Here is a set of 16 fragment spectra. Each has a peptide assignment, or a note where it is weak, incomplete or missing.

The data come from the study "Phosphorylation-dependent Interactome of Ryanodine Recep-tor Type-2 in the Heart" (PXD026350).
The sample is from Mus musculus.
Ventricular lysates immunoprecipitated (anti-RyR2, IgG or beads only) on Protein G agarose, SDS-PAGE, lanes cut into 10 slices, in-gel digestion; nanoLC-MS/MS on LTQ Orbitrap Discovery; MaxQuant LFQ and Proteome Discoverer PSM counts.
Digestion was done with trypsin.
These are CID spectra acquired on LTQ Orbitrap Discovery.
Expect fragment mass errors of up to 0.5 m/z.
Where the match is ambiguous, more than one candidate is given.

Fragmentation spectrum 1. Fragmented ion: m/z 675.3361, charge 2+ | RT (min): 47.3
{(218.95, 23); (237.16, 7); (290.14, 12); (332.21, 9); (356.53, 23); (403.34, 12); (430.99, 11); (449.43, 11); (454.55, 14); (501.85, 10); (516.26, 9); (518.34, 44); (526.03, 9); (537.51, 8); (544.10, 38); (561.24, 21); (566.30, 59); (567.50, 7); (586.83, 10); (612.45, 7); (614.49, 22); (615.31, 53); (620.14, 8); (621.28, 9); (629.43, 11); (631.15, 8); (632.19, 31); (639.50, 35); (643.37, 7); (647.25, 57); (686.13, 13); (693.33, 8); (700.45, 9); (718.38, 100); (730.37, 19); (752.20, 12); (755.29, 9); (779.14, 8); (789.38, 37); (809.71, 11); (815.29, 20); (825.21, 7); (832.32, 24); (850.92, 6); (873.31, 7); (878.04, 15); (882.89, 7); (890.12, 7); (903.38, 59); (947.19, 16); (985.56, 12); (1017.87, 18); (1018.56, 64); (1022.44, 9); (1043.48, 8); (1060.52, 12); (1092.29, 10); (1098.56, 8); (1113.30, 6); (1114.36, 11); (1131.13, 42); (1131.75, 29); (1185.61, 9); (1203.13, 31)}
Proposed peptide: AFLDNAAEDLE(+14.02)K
Certainty: high
Other candidates: nothing close
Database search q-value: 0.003
Protein's organism: Mus musculus
Neutral mass: 1348.658 Da
Ion assignments: 290.14 [y2+]; 403.34 [y3+]; 518.34 [y4+]; 647.25 [y5+]; 718.38 [y6+]; 789.38 [y7+]; 903.38 [y8+]; 1018.56 [y9+]; 566.30 [y10++]; 218.95 [b2+]; 332.21 [b3+]; 561.24 [b5+]; 632.19 [b6+]; 832.32 [b8+]; 947.19 [b9+]; 1060.52 [b10+]; 1113.30 [y10-H2O+]; 544.10 [b5-NH3+]; 686.13 [b7-NH3+]; 815.29 [b8-NH3+]; 1043.48 [b10-NH3+]; 1185.61 [b11-H2O+]

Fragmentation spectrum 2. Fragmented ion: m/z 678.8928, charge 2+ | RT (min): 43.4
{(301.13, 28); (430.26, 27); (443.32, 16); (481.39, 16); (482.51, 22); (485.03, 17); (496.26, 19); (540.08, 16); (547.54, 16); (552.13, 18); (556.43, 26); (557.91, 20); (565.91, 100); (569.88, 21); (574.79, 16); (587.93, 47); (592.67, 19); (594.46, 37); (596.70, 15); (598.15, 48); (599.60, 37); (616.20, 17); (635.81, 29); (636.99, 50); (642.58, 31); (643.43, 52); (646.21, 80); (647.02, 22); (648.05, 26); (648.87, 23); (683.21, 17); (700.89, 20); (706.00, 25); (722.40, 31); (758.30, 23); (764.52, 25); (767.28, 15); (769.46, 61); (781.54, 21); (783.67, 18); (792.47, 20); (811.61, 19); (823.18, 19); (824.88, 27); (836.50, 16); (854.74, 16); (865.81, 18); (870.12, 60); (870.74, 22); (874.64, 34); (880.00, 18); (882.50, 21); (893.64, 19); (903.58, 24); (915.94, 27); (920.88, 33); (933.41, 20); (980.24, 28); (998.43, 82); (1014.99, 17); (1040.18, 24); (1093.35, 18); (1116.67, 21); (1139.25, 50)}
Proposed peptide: (+57.02)-STLQTLPEIVAK
Certainty: low
Other candidates: nothing close
Neutral mass: 1355.771 Da
Ion assignments: 430.26 [y4+]; 769.46 [y7+]; 870.12 [y8+]; 998.43 [y9+]; 587.93 [b5+]; 1040.18 [b9+]; 1139.25 [b10+]; 683.21 [b6-H2O+]

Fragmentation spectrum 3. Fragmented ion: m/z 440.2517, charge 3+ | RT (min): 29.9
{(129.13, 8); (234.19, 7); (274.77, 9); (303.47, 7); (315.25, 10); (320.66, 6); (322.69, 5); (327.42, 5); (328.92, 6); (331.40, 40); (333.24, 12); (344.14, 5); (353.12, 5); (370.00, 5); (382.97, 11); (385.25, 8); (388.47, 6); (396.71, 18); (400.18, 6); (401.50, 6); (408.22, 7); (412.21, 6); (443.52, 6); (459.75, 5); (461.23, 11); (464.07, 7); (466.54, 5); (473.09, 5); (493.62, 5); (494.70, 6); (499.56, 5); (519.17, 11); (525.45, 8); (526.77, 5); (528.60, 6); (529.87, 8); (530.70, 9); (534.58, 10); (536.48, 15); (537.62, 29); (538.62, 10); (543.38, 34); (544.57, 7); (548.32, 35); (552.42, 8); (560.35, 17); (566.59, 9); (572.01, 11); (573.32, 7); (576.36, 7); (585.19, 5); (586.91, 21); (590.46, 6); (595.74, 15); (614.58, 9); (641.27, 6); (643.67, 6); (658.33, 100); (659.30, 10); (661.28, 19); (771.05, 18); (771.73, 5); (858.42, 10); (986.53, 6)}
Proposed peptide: (+57.02)-RIDTDLSKVSK
Certainty: very low
Other candidates: RIDTD(+57.02)LSKVSK [very low]
Localization is not certain.
Neutral mass: 1317.733 Da
Ion assignments (first sequence): 234.19 [y2+]; 333.24 [y3+]; 461.23 [y4+]; 548.32 [y5+]; 274.77 [y5++]; 661.28 [y6+]; 331.40 [y6++]; 658.33 [b5+]; 858.42 [b7+]; 986.53 [b8+]; 586.91 [b10++]; 129.13 [y1-H2O+]; 315.25 [y3-H2O+]; 543.38 [b9++ or b4+]; 659.30 [b5+ isotope]

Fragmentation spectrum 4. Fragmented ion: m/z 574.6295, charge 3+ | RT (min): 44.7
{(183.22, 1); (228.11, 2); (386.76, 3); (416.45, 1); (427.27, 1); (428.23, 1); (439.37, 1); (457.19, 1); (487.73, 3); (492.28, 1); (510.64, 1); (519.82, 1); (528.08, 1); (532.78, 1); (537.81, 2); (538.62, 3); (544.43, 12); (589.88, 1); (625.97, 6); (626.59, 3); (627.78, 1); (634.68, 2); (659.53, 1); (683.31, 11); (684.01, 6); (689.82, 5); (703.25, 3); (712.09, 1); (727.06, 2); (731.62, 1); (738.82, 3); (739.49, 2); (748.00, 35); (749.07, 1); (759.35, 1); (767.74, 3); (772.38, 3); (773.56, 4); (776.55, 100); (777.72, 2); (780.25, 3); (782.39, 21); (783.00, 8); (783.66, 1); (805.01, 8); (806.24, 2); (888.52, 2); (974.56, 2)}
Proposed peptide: (+57.02)-IGEDYISDLDQLRK
Certainty: low
Other candidates: IGE(+57.02)DYISDLDQLRK [very low]
Localization is not certain.
Neutral mass: 1720.867 Da
Ion assignments (first sequence): 772.38 [y6+]; 386.76 [y6++]; 974.56 [y8+]; 487.73 [y8++]; 625.97 [y10++]; 683.31 [y11++]; 748.00 [y12++]; 776.55 [y13++]; 738.82 [y12-H2O++]; 544.43 [y4+ or y9++]

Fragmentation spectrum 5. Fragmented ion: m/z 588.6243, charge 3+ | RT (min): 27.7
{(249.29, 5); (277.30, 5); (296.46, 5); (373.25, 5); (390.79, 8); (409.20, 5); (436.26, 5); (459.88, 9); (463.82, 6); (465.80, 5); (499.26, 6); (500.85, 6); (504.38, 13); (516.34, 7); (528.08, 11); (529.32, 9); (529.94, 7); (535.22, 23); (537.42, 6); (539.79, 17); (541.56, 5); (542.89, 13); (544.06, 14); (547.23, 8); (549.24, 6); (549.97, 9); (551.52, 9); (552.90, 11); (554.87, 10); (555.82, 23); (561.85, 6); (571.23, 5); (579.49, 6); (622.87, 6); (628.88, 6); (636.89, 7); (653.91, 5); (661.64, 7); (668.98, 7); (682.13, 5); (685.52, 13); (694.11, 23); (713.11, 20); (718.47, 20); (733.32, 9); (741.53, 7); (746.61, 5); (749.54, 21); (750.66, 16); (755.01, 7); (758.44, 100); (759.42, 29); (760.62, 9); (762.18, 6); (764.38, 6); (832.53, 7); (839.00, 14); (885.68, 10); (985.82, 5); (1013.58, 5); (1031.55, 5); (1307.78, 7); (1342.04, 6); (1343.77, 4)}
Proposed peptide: TM(+15.99)ENLKQGQFTH(+57.02)TR
Certainty: moderate
Other candidates: nothing close
Neutral mass: 1762.851 Da
Ion assignments: 571.23 [y4+]; 718.47 [y5+]; 1031.55 [y8+]; 516.34 [y8++]; 636.89 [y10++]; 694.11 [y11++]; 758.44 [y12++]; 249.29 [b2+]; 733.32 [b6+]; 459.88 [b8++]; 749.54 [y12-H2O++]

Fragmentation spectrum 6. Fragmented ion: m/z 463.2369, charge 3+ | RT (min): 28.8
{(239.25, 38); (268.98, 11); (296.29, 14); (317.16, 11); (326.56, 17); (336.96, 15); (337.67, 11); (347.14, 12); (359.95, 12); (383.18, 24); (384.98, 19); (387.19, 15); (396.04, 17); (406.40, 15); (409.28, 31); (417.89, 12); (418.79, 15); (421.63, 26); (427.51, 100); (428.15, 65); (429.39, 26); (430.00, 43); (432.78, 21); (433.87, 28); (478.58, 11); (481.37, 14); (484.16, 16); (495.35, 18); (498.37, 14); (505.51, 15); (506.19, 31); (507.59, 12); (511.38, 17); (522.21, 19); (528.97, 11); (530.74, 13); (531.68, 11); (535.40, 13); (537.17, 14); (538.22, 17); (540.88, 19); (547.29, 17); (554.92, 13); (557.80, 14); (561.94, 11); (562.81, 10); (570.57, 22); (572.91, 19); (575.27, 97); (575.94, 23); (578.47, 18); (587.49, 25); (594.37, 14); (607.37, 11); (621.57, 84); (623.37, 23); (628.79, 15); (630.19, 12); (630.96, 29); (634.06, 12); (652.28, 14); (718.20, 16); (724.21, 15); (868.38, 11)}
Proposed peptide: THPE(+57.02)TLDKFDK
Certainty: low
Other candidates: (+57.02)-THPETLDKFDK [very low]
Localization is not certain.
Neutral mass: 1386.689 Da
Ion assignments (first sequence): 409.28 [y3+]; 537.17 [y4+]; 652.28 [y5+]; 383.18 [y6++]; 433.87 [y7++]; 575.27 [y9++]; 430.00 [y10+++]; 239.25 [b2+]; 522.21 [b4+]; 623.37 [b5+]; 621.57 [b10++]

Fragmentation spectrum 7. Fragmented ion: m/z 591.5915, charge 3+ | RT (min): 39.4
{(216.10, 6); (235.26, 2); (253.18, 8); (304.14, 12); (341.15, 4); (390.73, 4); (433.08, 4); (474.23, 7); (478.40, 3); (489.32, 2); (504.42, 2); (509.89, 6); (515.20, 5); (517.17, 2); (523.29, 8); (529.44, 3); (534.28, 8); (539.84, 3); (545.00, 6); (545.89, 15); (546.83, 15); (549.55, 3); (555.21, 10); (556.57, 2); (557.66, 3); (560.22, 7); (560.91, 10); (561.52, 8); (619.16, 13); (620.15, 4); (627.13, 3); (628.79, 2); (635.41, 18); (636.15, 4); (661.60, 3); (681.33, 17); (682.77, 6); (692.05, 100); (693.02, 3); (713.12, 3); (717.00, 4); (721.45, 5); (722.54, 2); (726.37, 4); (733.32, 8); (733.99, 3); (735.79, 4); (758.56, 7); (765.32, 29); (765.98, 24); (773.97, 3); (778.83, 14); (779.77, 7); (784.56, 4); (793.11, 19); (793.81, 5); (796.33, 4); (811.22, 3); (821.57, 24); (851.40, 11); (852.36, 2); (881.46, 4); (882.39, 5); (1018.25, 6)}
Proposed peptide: (+57.02)-WM(+15.99)IDSRDDFTEER
Certainty: high
Other candidates: nothing close
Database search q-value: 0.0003
Protein's organism: Mus musculus
Neutral mass: 1771.753 Da
Ion assignments: 304.14 [y2+]; 433.08 [y3+]; 534.28 [y4+]; 681.33 [y5+]; 796.33 [y6+]; 635.41 [y10++]; 692.05 [y11++]; 765.32 [y12++]; 619.16 [b4+]; 489.32 [b7++]; 216.10 [a1+]; 620.15 [b4+ isotope]

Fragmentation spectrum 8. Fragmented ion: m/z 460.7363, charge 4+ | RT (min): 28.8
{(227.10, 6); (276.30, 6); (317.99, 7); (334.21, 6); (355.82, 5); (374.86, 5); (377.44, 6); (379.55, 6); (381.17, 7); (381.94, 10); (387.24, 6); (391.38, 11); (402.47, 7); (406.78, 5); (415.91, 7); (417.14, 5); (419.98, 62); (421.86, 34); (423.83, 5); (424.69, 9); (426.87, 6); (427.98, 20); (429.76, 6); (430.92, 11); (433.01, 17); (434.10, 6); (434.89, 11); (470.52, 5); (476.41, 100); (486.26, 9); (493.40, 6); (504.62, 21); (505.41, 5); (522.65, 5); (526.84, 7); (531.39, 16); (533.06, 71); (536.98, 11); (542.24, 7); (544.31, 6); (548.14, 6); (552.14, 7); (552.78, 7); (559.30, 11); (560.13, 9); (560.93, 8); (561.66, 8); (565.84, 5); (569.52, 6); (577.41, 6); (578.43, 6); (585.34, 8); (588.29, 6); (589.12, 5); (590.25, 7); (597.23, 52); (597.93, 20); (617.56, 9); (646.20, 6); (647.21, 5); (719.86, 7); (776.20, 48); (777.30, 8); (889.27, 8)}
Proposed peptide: KGDE(+57.02)C(+57.02)ELLGHNKNIR
Certainty: very low
Other candidates: KGD(+57.02)EC(+57.02)ELLGHNKNIR [very low]; (+57.02)-KGDEC(+57.02)ELLGHNKNIR [very low]; K(+57.02)GDEC(+57.02)ELLGHNKNIR [very low]
Localization is not certain.
Neutral mass: 1838.916 Da
Ion assignments (first sequence): 391.38 [y6++]; 419.98 [y7++]; 476.41 [y8++]; 533.06 [y9++]; 597.23 [y10++]; 776.20 [b6+]; 889.27 [b7+]; 719.86 [b12++]; 777.30 [b6+ isotope]

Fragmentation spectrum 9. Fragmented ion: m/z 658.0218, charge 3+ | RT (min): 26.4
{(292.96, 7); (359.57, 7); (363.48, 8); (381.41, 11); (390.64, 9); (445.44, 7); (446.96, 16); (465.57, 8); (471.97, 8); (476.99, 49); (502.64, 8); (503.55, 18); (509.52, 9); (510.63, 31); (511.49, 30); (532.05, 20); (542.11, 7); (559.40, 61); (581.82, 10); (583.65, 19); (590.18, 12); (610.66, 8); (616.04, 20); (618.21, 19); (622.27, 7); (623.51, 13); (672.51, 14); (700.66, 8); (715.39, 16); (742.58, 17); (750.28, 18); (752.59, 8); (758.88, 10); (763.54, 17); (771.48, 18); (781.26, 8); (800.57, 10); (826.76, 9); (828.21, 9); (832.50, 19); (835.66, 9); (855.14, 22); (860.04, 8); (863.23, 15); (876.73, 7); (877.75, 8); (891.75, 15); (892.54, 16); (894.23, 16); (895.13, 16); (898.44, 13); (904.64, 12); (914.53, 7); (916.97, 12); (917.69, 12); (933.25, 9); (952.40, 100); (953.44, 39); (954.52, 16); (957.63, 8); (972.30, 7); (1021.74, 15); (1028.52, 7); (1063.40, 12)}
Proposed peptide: (+57.02)-KGQHAAEIQPLAQSHATK
Certainty: low
Other candidates: KGQH(+57.02)AAEIQPLAQSHATK [very low]; K(+57.02)GQHAAEIQPLAQSHATK [very low]
Localization is not certain.
Neutral mass: 1971.044 Da
Ion assignments (first sequence): 952.40 [y9+]; 476.99 [y9++]; 894.23 [y17++]; 892.54 [b8+]; 446.96 [b8++]; 510.63 [b9++]; 559.40 [b10++]; 616.04 [b11++]; 715.39 [b13++]; 758.88 [b14++]; 863.23 [b16++]; 904.64 [b17-H2O++]; 622.27 [a6+]; 953.44 [y9+ isotope]

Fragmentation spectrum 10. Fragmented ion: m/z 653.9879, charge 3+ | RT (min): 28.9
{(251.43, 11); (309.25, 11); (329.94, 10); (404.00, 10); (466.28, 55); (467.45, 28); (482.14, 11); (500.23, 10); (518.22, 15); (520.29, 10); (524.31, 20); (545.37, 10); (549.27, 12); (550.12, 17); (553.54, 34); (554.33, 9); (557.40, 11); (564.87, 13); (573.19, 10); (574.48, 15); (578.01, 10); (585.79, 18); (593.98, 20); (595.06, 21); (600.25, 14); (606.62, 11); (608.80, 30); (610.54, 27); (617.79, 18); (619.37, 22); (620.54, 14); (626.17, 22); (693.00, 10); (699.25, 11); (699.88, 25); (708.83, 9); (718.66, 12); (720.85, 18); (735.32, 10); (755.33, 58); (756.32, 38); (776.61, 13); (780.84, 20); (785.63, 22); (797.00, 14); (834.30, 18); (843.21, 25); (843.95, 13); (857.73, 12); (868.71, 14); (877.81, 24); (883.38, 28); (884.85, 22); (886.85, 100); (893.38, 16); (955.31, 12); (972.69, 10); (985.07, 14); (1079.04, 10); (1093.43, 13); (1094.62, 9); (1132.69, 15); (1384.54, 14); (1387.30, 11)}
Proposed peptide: TSSDTAKVTNSLDSSPH(+57.02)R
Certainty: moderate
Other candidates: nothing close
Neutral mass: 1958.942 Da
Ion assignments: 466.28 [y3+]; 553.54 [y4+]; 755.33 [y6+]; 955.31 [y8+]; 585.79 [y10++]; 699.25 [y12++]; 735.32 [y13++]; 785.63 [y14++]; 843.21 [y15++]; 886.85 [y16++]; 893.38 [b17++]

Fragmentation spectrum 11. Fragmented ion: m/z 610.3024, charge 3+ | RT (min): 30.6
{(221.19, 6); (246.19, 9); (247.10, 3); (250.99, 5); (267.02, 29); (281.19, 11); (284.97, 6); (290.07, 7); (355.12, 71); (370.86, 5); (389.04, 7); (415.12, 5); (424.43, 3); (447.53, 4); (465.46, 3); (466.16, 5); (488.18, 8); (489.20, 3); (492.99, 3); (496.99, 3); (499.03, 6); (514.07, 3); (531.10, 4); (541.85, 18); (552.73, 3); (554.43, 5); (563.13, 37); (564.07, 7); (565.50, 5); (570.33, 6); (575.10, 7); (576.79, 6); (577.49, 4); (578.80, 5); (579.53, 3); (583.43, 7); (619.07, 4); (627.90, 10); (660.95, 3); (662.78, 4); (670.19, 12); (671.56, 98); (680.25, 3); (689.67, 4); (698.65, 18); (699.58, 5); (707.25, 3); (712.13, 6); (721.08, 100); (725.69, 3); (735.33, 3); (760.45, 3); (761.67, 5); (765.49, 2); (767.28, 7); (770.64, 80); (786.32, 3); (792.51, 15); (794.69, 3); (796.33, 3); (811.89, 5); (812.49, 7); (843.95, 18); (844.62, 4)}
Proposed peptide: AAM(+15.99)VVSEEDH(+57.02)LKAEAR
Certainty: very low
Other candidates: AAM(+15.99)VVSEEDHLKAE(+57.02)AR [very low]; AAM(+15.99)VVSEED(+57.02)HLKAEAR [very low]
Localization is not certain.
Neutral mass: 1827.885 Da
Ion assignments (first sequence): 246.19 [y2+]; 627.90 [y10++]; 671.56 [y11++]; 721.08 [y12++]; 770.64 [y13++]; 843.95 [y14++]; 290.07 [b3+]; 389.04 [b4+]; 488.18 [b5+]; 575.10 [b6+]; 792.51 [b14++]; 670.19 [y6-NH3+]; 563.13 [y9++ or y14+++]; 489.20 [b5+ isotope]

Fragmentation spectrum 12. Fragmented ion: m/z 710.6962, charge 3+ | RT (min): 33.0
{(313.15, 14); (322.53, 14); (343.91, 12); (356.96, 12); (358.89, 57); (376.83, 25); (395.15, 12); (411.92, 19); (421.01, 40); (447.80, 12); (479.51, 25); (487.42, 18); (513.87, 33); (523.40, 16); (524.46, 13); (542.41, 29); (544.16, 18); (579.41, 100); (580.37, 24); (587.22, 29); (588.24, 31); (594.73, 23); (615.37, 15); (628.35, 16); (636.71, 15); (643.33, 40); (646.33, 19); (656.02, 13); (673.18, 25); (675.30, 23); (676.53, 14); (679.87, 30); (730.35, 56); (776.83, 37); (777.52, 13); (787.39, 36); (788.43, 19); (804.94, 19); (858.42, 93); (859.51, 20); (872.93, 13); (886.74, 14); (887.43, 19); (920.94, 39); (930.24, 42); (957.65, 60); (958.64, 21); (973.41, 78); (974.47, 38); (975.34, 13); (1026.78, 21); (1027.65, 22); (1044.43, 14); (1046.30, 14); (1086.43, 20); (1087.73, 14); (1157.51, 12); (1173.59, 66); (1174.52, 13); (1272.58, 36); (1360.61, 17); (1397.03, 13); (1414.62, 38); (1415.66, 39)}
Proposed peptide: (+57.02)-RISQTSQVSIDAAHGYSPR
Certainty: moderate
Other candidates: nothing close
Neutral mass: 2129.067 Da
Ion assignments: 358.89 [y6++]; 787.39 [y7+]; 973.41 [y9+]; 487.42 [y9++]; 1086.43 [y10+]; 544.16 [y10++]; 1173.59 [y11+]; 587.22 [y11++]; 1272.58 [y12+]; 542.41 [b4+]; 643.33 [b5+]; 730.35 [b6+]; 479.51 [b8++]; 1044.43 [b9+]; 1157.51 [b10+]; 1414.62 [b13+]; 776.83 [b14++]; 804.94 [b15++]; 886.74 [b16++]; 930.24 [b17++]; 513.87 [b9-H2O++]; 920.94 [b17-H2O++]; 615.37 [a5+]; 579.41 [b10++ or y5+]; 636.71 [y12++ or b11++]; 858.42 [y8+ or b7+]; 788.43 [y7+ isotope]; 974.47 [y9+ isotope]; 1174.52 [y11+ isotope]; 1415.66 [b13+ isotope]

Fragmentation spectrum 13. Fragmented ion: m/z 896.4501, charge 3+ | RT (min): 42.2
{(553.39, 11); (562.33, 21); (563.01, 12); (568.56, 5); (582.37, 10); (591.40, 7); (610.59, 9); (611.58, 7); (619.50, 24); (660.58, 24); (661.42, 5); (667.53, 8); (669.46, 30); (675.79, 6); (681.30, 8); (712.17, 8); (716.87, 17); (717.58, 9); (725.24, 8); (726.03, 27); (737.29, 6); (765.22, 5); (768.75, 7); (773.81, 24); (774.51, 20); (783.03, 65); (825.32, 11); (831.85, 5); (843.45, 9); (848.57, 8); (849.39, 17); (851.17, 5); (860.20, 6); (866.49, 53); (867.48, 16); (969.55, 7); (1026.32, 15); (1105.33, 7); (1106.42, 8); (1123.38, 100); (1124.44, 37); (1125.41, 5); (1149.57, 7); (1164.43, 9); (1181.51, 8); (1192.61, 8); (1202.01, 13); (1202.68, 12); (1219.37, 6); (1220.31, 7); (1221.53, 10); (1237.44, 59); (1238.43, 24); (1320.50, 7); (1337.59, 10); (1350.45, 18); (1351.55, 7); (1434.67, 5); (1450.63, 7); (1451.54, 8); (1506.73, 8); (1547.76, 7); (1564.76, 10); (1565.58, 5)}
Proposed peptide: QRPGQGLEW(+15.99)IGVINPGSGGTNYNEK
Certainty: moderate
Other candidates: QRP(+15.99)GQGLEWIGVINPGSGGTNYNEK [very low]
Localization is not certain.
Neutral mass: 2686.328 Da
Ion assignments (first sequence): 825.32 [y7+]; 1026.32 [y10+]; 1123.38 [y11+]; 562.33 [y11++]; 1237.44 [y12+]; 1350.45 [y13+]; 675.79 [y13++]; 725.24 [y14++]; 1506.73 [y15+]; 1202.01 [y23++]; 737.29 [b7+]; 866.49 [b8+]; 1181.51 [b10+]; 591.40 [b10++]; 1337.59 [b12+]; 669.46 [b12++]; 1450.63 [b13+]; 726.03 [b13++]; 1564.76 [b14+]; 783.03 [b14++]; 831.85 [b15++]; 1149.57 [b22++]; 1105.33 [y11-H2O+]; 1106.42 [y11-NH3+]; 849.39 [b8-NH3+]; 1164.43 [b10-NH3+]; 1221.53 [b11-NH3+]; 1547.76 [b14-NH3+]; 773.81 [b14-H2O++]; 867.48 [b8+ isotope]; 1124.44 [y11+ isotope]; 1351.55 [y13+ isotope]; 1451.54 [b13+ isotope]; 1565.58 [b14+ isotope]

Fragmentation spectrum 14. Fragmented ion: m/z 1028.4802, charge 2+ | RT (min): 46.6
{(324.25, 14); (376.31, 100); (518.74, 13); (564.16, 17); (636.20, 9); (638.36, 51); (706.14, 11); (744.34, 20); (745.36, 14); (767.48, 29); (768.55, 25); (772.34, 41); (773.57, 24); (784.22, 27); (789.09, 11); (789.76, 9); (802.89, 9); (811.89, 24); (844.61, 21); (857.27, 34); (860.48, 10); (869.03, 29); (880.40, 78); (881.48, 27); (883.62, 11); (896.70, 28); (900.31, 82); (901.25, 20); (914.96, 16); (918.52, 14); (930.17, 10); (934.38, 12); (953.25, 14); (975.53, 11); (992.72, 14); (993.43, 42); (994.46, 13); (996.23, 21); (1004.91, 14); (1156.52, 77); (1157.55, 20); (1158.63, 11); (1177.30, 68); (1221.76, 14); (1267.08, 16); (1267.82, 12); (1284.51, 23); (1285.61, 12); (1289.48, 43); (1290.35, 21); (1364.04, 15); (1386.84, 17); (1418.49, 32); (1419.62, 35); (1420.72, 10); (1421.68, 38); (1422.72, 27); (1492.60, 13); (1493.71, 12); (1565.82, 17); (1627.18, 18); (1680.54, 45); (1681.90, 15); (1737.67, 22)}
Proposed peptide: (+57.02)-YVDEAHQYILEFDGGSR
Certainty: high
Other candidates: nothing close
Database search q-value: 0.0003
Protein's organism: Mus musculus
Neutral mass: 2054.946 Da
Ion assignments: 376.31 [y4+]; 638.36 [y6+]; 767.48 [y7+]; 880.40 [y8+]; 993.43 [y9+]; 1156.52 [y10+]; 1284.51 [y11+]; 1421.68 [y12+]; 1492.60 [y13+]; 869.03 [y15++]; 918.52 [y16++]; 564.16 [b4+]; 772.34 [b6+]; 900.31 [b7+]; 1289.48 [b10+]; 1418.49 [b11+]; 1565.82 [b12+]; 1680.54 [b13+]; 1737.67 [b14+]; 975.53 [y9-H2O+]; 744.34 [a6+]; 881.48 [y8+ isotope]; 901.25 [b7+ isotope]; 994.46 [y9+ isotope]; 1157.55 [y10+ isotope]; 1285.61 [y11+ isotope]; 1290.35 [b10+ isotope]; 1419.62 [b11+ isotope]; 1422.72 [y12+ isotope]; 1493.71 [y13+ isotope]

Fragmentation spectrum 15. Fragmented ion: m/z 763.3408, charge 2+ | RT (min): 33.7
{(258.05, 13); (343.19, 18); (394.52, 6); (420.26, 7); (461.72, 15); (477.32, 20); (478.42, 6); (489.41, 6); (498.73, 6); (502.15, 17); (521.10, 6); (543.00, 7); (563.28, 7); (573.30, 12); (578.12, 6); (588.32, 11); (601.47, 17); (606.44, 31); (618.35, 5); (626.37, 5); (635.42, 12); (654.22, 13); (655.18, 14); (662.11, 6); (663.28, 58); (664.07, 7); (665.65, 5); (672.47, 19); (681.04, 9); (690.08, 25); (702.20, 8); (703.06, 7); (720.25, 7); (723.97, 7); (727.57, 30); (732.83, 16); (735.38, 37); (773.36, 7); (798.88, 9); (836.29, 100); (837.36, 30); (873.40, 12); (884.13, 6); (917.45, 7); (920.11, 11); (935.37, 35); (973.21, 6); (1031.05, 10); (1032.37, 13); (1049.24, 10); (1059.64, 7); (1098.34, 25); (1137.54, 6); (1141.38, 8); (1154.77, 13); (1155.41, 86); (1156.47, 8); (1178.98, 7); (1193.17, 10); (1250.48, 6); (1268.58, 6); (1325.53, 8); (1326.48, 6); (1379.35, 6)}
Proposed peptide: AEGLGM(+31.99)VTEEGSGEK
Certainty: high
Other candidates: nothing close
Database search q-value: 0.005
Protein's organism: Mus musculus
Neutral mass: 1524.667 Da
Ion assignments: 420.26 [y4+]; 477.32 [y5+]; 606.44 [y6+]; 735.38 [y7+]; 836.29 [y8+]; 935.37 [y9+]; 1098.34 [y10+]; 1155.41 [y11+]; 578.12 [y11++]; 1268.58 [y12+]; 1325.53 [y13+]; 663.28 [y13++]; 727.57 [y14++]; 258.05 [b3+]; 690.08 [b7+]; 920.11 [b9+]; 1049.24 [b10+]; 1379.35 [b14+]; 588.32 [y6-H2O+]; 917.45 [y9-H2O+]; 1137.54 [y11-H2O+]; 654.22 [y13-H2O++]; 573.30 [b6-H2O+]; 773.36 [b8-H2O+]; 343.19 [a4+]; 563.28 [a6+]; 478.42 [y5+ isotope]; 837.36 [y8+ isotope]; 1156.47 [y11+ isotope]; 1326.48 [y13+ isotope]

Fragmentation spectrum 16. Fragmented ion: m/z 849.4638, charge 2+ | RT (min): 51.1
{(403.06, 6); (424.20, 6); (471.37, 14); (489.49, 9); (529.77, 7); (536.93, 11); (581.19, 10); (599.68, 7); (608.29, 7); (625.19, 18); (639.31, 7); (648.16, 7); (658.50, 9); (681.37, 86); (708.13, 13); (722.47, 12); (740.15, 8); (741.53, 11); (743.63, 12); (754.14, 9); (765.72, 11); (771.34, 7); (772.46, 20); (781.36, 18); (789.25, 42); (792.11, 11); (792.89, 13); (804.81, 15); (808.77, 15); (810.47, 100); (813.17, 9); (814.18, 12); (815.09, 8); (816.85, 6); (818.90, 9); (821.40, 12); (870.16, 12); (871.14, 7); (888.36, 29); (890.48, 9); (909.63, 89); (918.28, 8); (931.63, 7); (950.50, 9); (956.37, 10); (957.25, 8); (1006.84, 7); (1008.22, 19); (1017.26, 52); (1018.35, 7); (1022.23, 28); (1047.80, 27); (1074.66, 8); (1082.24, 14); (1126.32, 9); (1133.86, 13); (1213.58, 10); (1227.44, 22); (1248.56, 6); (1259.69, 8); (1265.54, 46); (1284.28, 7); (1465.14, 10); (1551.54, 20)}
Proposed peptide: M(+31.99)GLVDQLVEPLGPGIK
Certainty: high
Other candidates: nothing close
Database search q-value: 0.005
Protein's organism: Mus musculus
Neutral mass: 1696.913 Da
Ion assignments: 471.37 [y5+]; 681.37 [y7+]; 810.47 [y8+]; 909.63 [y9+]; 1265.54 [y12+]; 789.25 [b7+]; 888.36 [b8+]; 1017.26 [b9+]; 1227.44 [b11+]; 1551.54 [b15+]; 1248.56 [y12-NH3+]; 771.34 [b7-H2O+]; 648.16 [a6+]; 1018.35 [b9+ isotope]